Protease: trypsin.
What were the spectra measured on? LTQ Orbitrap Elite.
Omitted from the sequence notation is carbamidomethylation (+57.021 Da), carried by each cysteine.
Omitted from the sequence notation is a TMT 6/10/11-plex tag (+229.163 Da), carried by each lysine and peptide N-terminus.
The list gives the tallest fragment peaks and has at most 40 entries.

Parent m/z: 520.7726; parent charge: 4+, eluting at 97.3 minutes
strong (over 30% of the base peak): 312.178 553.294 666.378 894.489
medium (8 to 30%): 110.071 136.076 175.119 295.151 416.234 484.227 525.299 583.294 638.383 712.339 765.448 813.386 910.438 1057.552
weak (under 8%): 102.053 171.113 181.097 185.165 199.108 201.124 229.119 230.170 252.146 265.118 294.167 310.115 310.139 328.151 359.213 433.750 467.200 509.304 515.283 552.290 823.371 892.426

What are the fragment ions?
110.071 is imm. H, 136.076 is imm. Y, 171.113 is internal-PT-CO, 175.119 is y1, 181.097 is internal-PT-H2O, 199.108 is internal-PT, 201.124 is internal-VE-CO, 229.119 is internal-VE, 230.170 is cleaved tag, 294.167 is y2-H2O, 295.151 is y2-NH3, 310.115 is internal-GDH, 310.139 is internal-PTE-H2O, 312.178 is y2, 328.151 is internal-PTE, 359.213 is b1, 416.234 is b2, 467.200 is y4-NH3, 484.227 is y4, 525.299 is a3, 553.294 is b3, 583.294 is y5, 638.383 is a4, 666.378 is b4, 712.339 is y6, 765.448 is b5, 813.386 is y7, 892.426 is y8-H2O, 894.489 is b6, 910.438 is y8, 1057.552 is b7

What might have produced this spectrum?
EGHIVEYIPTEVGDHR
How sure: 99%